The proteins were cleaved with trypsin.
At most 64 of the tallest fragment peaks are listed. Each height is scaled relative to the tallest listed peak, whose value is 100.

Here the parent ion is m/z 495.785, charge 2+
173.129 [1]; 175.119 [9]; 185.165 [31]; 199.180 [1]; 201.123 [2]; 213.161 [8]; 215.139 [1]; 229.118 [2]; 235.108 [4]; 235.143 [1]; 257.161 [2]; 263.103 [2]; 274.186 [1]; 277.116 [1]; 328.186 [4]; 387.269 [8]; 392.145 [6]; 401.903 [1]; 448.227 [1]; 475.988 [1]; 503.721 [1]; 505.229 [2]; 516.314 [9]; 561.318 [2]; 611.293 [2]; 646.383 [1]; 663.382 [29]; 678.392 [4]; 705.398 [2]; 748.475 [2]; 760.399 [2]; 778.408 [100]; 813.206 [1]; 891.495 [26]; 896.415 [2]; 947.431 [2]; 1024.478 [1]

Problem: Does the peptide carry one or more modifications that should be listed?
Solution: No modification to report.

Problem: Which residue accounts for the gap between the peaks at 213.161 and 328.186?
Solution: A residue mass of 115.027, that of aspartate (D), matches the observed gap of 115.025.

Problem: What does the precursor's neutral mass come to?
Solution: Mass (neutral) 989.555 Da, computed as (m/z − 1.00728) × 2.

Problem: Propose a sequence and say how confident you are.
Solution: VLDFELVR
Estimated confidence: 0.99

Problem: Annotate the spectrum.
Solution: 175.119 [y(1)], 185.165 [a(2)], 201.123 [internal-LD-CO], 213.161 [b(2)], 229.118 [internal-LD], 235.108 [internal-DF-CO], 257.161 [y(2)-NH3], 263.103 [internal-DF], 274.186 [y(2)], 277.116 [internal-FE], 328.186 [b(3)], 387.269 [y(3)], 392.145 [internal-DFE], 505.229 [internal-LDFE], 516.314 [y(4)], 663.382 [y(5)], 760.399 [y(6)-H2O], 778.408 [y(6)], 891.495 [y(7)]

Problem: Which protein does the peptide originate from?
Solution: Eukaryotic translation initiation factor isoform 4G-2 (EIF(ISO)4G2, O82233), residues 693 to 700 (shared; other genes: 2).

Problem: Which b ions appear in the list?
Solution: b2 and b3.

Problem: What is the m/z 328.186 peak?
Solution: That's b(3) at m/z 328.186, in other words the first 3 residues (VLD), charge 1+.